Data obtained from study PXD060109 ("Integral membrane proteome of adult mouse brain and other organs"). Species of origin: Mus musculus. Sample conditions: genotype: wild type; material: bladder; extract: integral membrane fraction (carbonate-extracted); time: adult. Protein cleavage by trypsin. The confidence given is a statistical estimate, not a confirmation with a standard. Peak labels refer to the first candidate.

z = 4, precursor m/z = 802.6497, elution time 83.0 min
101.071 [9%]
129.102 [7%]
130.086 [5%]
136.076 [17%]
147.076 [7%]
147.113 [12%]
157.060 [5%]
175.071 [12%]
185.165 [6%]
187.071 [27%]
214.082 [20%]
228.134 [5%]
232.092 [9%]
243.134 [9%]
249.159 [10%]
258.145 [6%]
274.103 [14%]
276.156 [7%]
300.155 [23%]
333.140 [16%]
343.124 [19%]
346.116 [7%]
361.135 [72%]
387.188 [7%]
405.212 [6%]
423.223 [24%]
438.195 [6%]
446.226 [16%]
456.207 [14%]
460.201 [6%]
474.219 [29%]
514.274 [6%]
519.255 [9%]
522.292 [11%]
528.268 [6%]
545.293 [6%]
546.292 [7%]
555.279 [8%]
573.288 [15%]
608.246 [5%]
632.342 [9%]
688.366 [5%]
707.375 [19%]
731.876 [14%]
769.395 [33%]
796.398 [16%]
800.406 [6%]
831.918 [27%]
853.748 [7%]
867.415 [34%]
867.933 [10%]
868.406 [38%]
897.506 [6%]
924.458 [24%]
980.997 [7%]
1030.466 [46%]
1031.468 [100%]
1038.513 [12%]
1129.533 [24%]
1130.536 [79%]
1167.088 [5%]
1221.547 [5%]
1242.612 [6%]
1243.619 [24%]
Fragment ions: 514.27 -> y5, 769.40 -> y8 +PSA, 546.29 -> y10++ +H(+57.02)K, 688.37 -> y13++ +GVQ, 731.88 -> y14++ +S, 796.40 -> y15++ +E, 831.92 -> y16++ +A, 924.46 -> y18++ +NA, 981.00 -> y19++ +L, 1038.51 -> y20++ +D, 1167.09 -> y23++ +GSL, 405.21 -> b3 +IYQ, 519.26 -> b4 +N, 632.34 -> b5 +I, 249.16 -> a2, 258.15 -> int(GSL), 274.10 -> int(ESG), 101.07 -> imm Q, 136.08 -> imm Y
Shortlist:
* IYQNIQDGSLDLNAAESGVQH(+57.02)KPSAPQGGR (about even)
* IYQNIQDGSLDLNAAESGVQHK(+57.02)PSAPQGGR (less likely)
Neutral mass: 3206.570 Da